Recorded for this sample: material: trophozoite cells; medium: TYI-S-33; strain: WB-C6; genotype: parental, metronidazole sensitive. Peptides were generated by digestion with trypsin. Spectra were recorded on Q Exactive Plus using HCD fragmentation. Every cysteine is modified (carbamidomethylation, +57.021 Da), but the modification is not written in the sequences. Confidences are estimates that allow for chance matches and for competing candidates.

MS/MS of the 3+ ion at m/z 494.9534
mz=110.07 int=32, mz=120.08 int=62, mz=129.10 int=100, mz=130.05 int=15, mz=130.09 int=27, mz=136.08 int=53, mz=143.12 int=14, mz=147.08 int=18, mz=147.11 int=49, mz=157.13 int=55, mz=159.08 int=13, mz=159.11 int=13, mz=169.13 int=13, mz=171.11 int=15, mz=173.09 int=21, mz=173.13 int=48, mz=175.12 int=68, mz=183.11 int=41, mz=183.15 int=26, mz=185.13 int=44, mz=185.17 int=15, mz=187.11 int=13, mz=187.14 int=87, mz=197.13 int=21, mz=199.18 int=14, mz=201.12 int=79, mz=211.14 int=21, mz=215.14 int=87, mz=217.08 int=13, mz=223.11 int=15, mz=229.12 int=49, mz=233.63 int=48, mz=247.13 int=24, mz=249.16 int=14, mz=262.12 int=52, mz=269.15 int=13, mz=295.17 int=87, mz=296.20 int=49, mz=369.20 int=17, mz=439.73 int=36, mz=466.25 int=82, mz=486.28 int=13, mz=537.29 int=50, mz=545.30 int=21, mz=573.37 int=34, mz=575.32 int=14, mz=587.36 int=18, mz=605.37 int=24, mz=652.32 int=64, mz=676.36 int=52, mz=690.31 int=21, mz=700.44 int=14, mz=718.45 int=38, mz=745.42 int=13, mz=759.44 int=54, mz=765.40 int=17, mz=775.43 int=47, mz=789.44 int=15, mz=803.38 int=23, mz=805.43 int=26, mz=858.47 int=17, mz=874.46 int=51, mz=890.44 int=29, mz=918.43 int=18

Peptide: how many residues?
Its length is 13 residues.

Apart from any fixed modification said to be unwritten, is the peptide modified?
Negative.

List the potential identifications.
KYIVTIIDAPGHR (prob. 0.99)

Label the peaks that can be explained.
175.12 [y1], 369.20 [y3], 466.25 [y4], 233.63 [y4^2], 537.29 [y5], 269.15 [y5^2], 652.32 [y6], 765.40 [y7], 605.37 [b5], 718.45 [b6], 587.36 [b5-18], 700.44 [b6-18], 110.07 [immonium H], 136.08 [immonium Y]

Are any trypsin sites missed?
1, located after K1.

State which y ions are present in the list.
y1, y3, y4, y5, y6 and y7.